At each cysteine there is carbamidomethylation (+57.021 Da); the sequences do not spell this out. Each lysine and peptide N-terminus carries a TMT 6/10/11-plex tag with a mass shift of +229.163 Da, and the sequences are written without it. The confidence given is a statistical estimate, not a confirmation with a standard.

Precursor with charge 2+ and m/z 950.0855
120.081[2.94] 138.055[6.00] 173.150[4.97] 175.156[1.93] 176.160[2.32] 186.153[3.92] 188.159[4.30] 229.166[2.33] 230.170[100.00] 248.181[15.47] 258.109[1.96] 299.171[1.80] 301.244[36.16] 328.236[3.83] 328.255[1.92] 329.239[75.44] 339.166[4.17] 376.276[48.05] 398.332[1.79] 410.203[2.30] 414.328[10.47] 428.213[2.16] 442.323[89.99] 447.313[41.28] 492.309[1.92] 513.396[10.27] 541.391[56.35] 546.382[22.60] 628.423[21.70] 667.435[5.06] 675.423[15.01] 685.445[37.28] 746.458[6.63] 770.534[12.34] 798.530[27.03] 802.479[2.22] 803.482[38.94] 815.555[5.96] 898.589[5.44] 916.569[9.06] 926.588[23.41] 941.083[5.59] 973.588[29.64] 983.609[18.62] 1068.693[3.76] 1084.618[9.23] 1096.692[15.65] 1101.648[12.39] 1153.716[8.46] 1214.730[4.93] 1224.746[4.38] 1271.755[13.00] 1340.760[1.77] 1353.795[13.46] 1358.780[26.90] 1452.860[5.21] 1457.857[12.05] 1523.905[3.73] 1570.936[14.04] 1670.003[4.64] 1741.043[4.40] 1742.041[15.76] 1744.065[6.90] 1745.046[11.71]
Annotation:
376.276 y1
447.313 y2
546.382 y3
675.423 y4
746.458 y5
803.482 y6
916.569 y7
973.588 y8
1101.648 y9
1214.730 y10
1271.755 y11
1358.780 y12
1457.857 y13
1570.936 y14
329.239 b1
442.323 b2
541.391 b3
628.423 b4
685.445 b5
798.530 b6
926.588 b7
983.609 b8
1096.692 b9
1153.716 b10
1224.746 b11
1353.795 b12
1452.860 b13
1523.905 b14
1084.618 y9-NH3
667.435 b5-H2O
301.244 a1
414.328 a2
513.396 a3
770.534 a6
898.589 a7
1068.693 a9
941.083 p-H2O++
258.109 internal GAE
299.171 internal GLQ
230.170 intact tag
Peptide call: VLVSGLQGLGAEVAK - confident
Formula: C80[13C]8H153N19[15N]2O24; Calculated mass: 1898.1606 Da; Intensity explained: 89%; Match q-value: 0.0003; Stretches of unproven order: none

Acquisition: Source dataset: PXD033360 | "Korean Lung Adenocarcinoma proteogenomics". The sample was sourced from Homo sapiens. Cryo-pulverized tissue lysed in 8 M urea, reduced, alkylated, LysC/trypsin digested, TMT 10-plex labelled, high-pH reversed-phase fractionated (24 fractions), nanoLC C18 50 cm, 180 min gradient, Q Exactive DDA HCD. The sample: material: lung tissue; clinical group: never-smoker lung adenocarcinoma without EGFR or ALK alteration; extract: tryptic peptides, high-pH reversed-phase fraction, global proteome; fraction: 23. Digest: trypsin. The instrument was Q Exactive, and the fragmentation method was HCD.